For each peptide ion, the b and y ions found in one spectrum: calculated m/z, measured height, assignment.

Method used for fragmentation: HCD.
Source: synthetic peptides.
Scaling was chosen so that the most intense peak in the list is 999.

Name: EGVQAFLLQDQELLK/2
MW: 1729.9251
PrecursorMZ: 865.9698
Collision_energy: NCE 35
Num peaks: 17
147.113 547 y1
187.071 925 b2
260.197 433 y2
286.140 376 b3
373.281 298 y3
414.198 325 b4
485.235 486 b5
502.324 346 y4
630.382 490 y5
632.304 211 b6
745.409 813 y6
858.472 132 b8
873.468 590 y7
986.552 999 y8
1099.636 820 y9
1246.704 719 y10
1317.741 466 y11

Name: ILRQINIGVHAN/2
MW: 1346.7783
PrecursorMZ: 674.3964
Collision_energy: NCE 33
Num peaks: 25
133.061 42 y1
204.098 56 y2
227.175 20 b2
341.157 449 y3
369.735 30 b6++
383.277 53 b3
426.277 15 b7++
440.225 31 y4
454.787 72 b8++
497.247 83 y5
504.322 28 b9++
511.335 21 b4
561.312 11 y10++
572.851 757 b10++
608.370 306 b11++
610.331 26 y6
624.419 43 b5
724.374 38 y7
738.462 103 b6
837.458 12 y8
851.546 90 b7
908.568 248 b8
965.516 17 y9
1007.636 999 b9
1144.695 34 b10

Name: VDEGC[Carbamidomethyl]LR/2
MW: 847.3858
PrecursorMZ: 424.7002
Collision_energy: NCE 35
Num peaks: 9
175.119 309 y1
215.103 242 b2
253.131 3 y4++
288.203 95 y2
344.145 3 b3
448.234 74 y3
505.255 634 y4
634.298 876 y5
749.325 999 y6

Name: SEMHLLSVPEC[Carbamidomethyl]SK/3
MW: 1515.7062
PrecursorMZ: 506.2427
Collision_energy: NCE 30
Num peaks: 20
147.113 22 y1
217.082 39 b2
234.145 20 y2
310.639 662 y5++
360.173 6 y6++
394.175 169 y3
399.694 21 b7++
485.181 107 b4
523.218 135 y4
585.303 5 y10++
598.265 168 b5
620.271 999 y5
650.823 6 y11++
711.349 124 b6
719.339 21 y6
798.381 262 b7
806.371 42 y7
897.450 23 b8
919.455 17 y8
1032.539 18 y9

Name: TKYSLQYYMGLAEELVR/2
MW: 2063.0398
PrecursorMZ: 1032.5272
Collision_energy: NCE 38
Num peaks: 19
175.119 999 y1
230.150 591 b2
274.187 164 y2
387.271 332 y3
393.213 504 b3
480.245 223 b4
516.314 398 y4
593.329 77 b5
645.357 92 y5
716.394 332 y6
721.388 71 b6
829.478 151 y7
886.499 753 y8
1017.540 710 y9
1180.603 918 y10
1343.666 867 y11
1471.725 421 y12
1584.809 154 y13
1671.841 172 y14

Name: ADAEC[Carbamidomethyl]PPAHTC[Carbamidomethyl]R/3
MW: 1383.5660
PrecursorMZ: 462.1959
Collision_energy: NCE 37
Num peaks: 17
175.119 62 y1
187.071 485 b2
258.108 70 b3
287.132 159 y4++
322.650 54 y5++
335.150 53 y2
371.177 519 y6++
387.151 11 b4
419.703 934 y7++
436.197 185 y3
499.718 64 y8++
573.256 251 y4
644.293 238 y5
741.346 999 y6
838.399 763 y7
998.430 85 y8
1127.472 8 y9

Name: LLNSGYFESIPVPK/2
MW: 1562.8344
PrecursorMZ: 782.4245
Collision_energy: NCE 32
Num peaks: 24
147.113 50 y1
227.175 289 b2
244.166 999 y2
341.218 90 b3
343.234 33 y3
428.250 23 b4
440.287 728 y4
458.761 4 y8++
485.272 13 b5
540.292 6 y9++
553.371 56 y5
612.319 7 y11++
640.403 114 y6
648.335 16 b6
769.445 111 y7
795.404 5 b7
916.514 230 y8
924.446 3 b8
1011.478 6 b9
1079.577 101 y9
1136.599 128 y10
1223.631 106 y11
1337.674 145 y12
1450.758 11 y13

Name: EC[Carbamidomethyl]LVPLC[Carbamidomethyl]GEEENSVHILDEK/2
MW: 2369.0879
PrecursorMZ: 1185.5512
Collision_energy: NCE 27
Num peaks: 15
276.155 88 y2
290.081 170 b2
391.182 89 y3
403.165 623 b3
502.233 193 b4
504.266 86 y4
754.409 110 y6
829.870 41 y14++
934.938 999 y16++
984.473 110 y17++
1041.015 59 y18++
1312.638 40 y11
1498.702 123 y13
1658.733 48 y14
1868.870 605 y16

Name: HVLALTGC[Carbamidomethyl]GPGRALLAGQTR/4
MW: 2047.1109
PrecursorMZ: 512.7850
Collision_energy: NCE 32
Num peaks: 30
175.119 36 y1
237.135 160 b2
266.646 28 y5++
276.167 36 y2
318.197 56 b6++
323.188 11 y6++
350.219 90 b3
380.560 54 y11+++
404.225 47 y3
421.256 425 b4
452.910 24 y13+++
461.247 303 y4
521.809 37 y10++
532.284 405 y5
534.340 341 b5
570.336 525 y11++
598.847 999 y12++
610.322 34 b12++
635.388 78 b6
645.368 120 y6
645.840 138 b13++
678.862 392 y13++
692.409 72 b7
702.382 107 b14++
707.373 575 y14++
757.896 145 y15++
758.924 73 b15++
829.489 19 y8
852.440 13 b8
909.461 11 b9

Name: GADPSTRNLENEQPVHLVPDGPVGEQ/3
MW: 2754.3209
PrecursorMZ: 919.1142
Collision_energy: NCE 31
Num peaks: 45
129.066 107 b2
147.076 999 y1
244.093 64 b3
276.119 54 y2
333.140 161 y3
341.146 12 b4
432.209 18 y4
456.730 11 b9++
521.252 30 b10++
529.262 87 y5
578.273 20 b11++
586.283 105 y6
642.794 60 b12++
685.326 15 b7
701.310 13 y7
706.824 73 b13++
755.350 41 b14++
798.363 369 y8
799.369 155 b8
800.902 12 y15++
804.884 46 b15++
873.414 590 b16++
897.431 13 y9
912.453 60 b9
922.445 23 y17++
929.956 568 b17++
979.490 751 b18++
1028.016 14 b19++
1041.496 135 b10
1085.530 126 b20++
1114.041 327 b21++
1114.059 327 y20++
1155.539 28 b11
1162.567 25 b22++
1212.101 80 b23++
1240.612 45 b24++
1256.625 15 y23++
1284.582 94 b12
1305.133 31 b25++
1343.695 23 y13
1412.640 189 b13
1608.761 124 b15
1745.820 12 b16
1858.904 10 b17
1957.973 25 b18

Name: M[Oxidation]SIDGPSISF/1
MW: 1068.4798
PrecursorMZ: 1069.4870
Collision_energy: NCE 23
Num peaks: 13
235.075 21 b2
348.159 57 b3
463.186 100 b4
520.207 92 b5
550.287 440 y5
607.309 583 y6
617.260 62 b6
704.292 182 b7
722.336 409 y7
817.376 999 b8
835.420 160 y8
904.408 609 b9
922.452 22 y9

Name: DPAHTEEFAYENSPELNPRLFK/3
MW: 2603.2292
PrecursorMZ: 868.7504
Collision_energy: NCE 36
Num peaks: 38
147.113 256 y1
213.087 126 b2
284.124 75 b3
294.181 132 y2
330.713 40 y5++
387.735 19 y6++
390.662 39 b7++
407.265 46 y3
421.183 278 b4
444.277 55 y7++
464.196 108 b8++
499.714 213 b9++
508.798 29 y8++
522.231 162 b5
557.324 690 y9++
563.366 41 y4
581.246 56 b10++
600.840 162 y10++
645.767 39 b11++
651.273 138 b6
657.862 35 y11++
660.419 758 y5
746.305 28 b13++
774.462 439 y6
780.316 338 b7
803.915 27 y13++
887.546 429 y7
912.968 16 y15++
927.384 361 b8
998.421 708 b9
1016.589 214 y8
1113.641 999 y9
1161.063 23 y19++
1161.485 156 b10
1200.674 160 y10
1290.527 74 b11
1314.716 137 y11
1443.759 25 y12

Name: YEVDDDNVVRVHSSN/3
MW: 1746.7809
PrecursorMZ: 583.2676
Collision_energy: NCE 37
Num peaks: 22
133.061 454 y1
220.093 234 y2
293.113 999 b2
307.125 125 y3
392.182 17 b3
444.184 310 y4
449.249 26 y8++
506.270 66 y9++
543.252 78 y5
563.784 94 y10++
621.297 89 y11++
678.811 166 y12++
699.353 335 y6
728.345 100 y13++
792.866 21 y14++
798.422 529 y7
897.490 168 y8
1011.533 158 y9
1126.560 96 y10
1205.543 12 b10
1241.587 81 y11
1356.614 106 y12

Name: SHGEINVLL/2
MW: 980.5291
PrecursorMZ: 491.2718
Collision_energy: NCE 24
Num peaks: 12
132.102 91 y1
225.098 5 b2
245.186 170 y2
319.648 48 b6++
344.254 4 y3
369.182 266 b7++
411.162 9 b4
425.725 75 b8++
524.246 20 b5
638.289 242 b6
737.358 999 b7
850.442 177 b8